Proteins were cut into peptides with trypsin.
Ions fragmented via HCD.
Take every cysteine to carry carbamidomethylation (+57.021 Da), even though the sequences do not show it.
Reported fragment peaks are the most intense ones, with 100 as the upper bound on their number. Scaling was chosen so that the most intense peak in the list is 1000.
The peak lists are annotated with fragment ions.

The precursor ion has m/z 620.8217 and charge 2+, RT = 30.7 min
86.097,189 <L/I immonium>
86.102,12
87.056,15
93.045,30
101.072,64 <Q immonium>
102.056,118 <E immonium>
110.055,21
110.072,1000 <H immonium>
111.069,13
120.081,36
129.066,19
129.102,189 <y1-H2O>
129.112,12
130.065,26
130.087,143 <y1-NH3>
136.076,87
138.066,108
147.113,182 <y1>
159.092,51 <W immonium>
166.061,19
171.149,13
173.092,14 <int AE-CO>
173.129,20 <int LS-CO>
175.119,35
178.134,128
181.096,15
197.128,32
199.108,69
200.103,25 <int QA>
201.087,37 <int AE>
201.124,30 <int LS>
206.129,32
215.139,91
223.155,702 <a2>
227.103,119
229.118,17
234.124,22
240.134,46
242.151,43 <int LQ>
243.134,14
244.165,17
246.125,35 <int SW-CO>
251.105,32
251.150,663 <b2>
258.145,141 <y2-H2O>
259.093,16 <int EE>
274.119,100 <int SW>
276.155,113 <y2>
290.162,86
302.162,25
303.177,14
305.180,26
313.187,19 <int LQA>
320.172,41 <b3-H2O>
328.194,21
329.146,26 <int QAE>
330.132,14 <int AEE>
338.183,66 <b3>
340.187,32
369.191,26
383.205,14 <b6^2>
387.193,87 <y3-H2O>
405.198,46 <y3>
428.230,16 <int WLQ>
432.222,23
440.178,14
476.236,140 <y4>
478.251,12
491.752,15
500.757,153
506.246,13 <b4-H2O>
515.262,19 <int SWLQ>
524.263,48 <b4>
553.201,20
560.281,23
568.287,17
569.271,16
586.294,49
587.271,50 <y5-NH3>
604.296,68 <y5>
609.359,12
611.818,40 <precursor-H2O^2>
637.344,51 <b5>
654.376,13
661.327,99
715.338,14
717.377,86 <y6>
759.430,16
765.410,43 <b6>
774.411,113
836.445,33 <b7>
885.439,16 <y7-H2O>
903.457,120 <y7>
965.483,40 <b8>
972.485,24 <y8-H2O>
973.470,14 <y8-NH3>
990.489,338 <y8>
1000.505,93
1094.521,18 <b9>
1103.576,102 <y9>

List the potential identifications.
1. HLSWLQAEEK | 0.99

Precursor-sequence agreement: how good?
Theoretical m/z 620.8197; mass error +3.3 ppm.

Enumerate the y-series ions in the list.
y1, y2, y3, y4, y5, y6, y7, y8 and y9.